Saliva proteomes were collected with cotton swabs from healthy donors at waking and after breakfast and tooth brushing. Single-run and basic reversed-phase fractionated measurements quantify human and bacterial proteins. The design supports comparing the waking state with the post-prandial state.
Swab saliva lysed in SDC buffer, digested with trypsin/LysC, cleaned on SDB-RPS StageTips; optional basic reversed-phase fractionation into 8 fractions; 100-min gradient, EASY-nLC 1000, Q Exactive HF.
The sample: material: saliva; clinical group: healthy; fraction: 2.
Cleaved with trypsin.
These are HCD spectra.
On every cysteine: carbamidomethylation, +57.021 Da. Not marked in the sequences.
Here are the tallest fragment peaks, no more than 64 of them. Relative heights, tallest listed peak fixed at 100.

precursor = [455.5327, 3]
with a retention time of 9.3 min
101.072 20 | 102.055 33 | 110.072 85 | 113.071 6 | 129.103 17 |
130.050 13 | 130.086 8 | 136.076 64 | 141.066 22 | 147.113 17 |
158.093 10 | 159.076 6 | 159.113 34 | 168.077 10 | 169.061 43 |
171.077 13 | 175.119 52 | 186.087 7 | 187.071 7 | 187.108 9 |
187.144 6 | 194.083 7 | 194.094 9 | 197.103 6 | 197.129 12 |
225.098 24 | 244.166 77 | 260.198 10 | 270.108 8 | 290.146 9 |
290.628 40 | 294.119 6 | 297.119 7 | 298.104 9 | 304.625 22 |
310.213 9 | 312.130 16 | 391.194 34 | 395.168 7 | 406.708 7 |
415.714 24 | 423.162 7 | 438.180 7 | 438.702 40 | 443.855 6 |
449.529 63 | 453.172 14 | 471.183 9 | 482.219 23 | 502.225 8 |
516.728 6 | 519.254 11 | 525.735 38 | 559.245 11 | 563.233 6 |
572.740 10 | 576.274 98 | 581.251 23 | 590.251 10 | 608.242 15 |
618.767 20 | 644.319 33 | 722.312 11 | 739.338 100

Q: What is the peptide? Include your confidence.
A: QGQ[+0.9840]SSHYGQTDR 95%

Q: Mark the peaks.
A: 175.119 [y1], 290.146 [y2], 391.194 [y3], 519.254 [y4], 576.274 [y5], 739.338 [y6], 438.702 [y7^2+], 482.219 [y8^2+], 525.735 [y9^2+], 590.251 [y10^2+], 618.767 [y11^2+], 186.087 [b2], 502.225 [y4-17], 559.245 [y5-17], 722.312 [y6-17], 516.728 [y9-18^2+], 581.251 [y10-18^2+], 168.077 [b2-18], 169.061 [b2-17], 297.119 [b3-18], 298.104 [b3-17], 471.183 [b5-18], 608.242 [b6-18], 304.625 [b6-18^2+], 101.072 [a1], 158.093 [a2], 449.529 [precursor-18^3+], 159.076 [internal GQ[+0.9840]-28], 187.071 [internal GQ[+0.9840]], 197.103 [internal SH-28], 225.098 [internal SH], 294.119 [internal SSH-18], 312.130 [internal SSH], 110.072 [H immonium], 136.076 [Y immonium]